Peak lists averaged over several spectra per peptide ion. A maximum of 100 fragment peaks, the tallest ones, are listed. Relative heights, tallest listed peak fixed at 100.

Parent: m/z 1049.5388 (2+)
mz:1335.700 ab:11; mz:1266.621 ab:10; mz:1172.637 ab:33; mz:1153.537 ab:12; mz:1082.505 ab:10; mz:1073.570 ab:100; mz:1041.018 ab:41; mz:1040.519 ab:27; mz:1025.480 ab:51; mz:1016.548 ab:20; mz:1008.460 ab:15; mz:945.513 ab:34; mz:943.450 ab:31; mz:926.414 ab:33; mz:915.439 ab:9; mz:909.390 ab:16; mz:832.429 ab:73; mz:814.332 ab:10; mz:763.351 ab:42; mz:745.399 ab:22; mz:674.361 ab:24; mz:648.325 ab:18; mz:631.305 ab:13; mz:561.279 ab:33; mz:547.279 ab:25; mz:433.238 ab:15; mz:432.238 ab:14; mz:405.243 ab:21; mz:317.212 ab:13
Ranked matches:
1. LVGYNTDYVGAISAIEDGIK, probability 99%
Chemical formula: C94H148N22O32 | Matched intensity: 98% | Order taken from the database: L1-V2, G3-Y4, G18-K20
Assigned peaks:
317.212: y3
432.238: y4
561.279: y5
674.361: y6
745.399: y7
832.429: y8
945.513: y9
1016.548: y10
1073.570: y11
1172.637: y12
1335.700: y13
943.450: y18^2+
433.238: b4
547.279: b5
648.325: b6
763.351: b7
926.414: b8
1025.480: b9
1082.505: b10
1153.537: b11
1266.621: b12
631.305: b6-17
909.390: b8-17
1008.460: b9-17
405.243: a4
1040.519: precursor-18^2+
1041.018: precursor-17^2+

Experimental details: Taxonomy: Zea mays. Fragmentation | CID.